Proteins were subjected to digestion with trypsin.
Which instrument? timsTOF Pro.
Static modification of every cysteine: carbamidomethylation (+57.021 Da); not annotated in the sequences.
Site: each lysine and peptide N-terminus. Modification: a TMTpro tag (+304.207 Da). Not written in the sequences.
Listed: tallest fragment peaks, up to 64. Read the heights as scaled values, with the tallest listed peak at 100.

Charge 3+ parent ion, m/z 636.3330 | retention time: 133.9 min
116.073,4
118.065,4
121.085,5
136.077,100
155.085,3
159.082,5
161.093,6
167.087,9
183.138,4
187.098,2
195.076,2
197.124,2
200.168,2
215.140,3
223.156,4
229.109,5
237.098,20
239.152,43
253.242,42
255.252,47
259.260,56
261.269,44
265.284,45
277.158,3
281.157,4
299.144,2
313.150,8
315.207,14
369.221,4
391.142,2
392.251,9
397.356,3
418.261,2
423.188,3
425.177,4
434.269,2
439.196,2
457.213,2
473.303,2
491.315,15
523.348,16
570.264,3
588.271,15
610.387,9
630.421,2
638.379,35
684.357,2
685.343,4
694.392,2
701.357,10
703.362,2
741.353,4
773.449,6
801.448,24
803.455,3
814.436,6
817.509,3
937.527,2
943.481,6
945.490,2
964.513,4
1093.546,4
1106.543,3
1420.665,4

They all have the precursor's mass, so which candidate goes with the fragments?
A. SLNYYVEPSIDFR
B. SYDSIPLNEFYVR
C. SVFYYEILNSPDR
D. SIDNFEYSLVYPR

Final answer: C, SVFYYEILNSPDR. b and y ions matched in the spectrum: 2 for A, 1 for B, 11 for C and 1 for D.

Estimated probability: 99%
Fragment assignments: immonium Y 136.077, y4-NH3++ 229.109, b1 392.251, b2-H2O 473.303, b2 491.315, y5-H2O 570.264, y5 588.271, a3 610.387, b3 638.379, y6 701.357, a4 773.449, b4 801.448, y7 814.436, y8 943.481, b5 964.513, b6 1093.546, y9 1106.543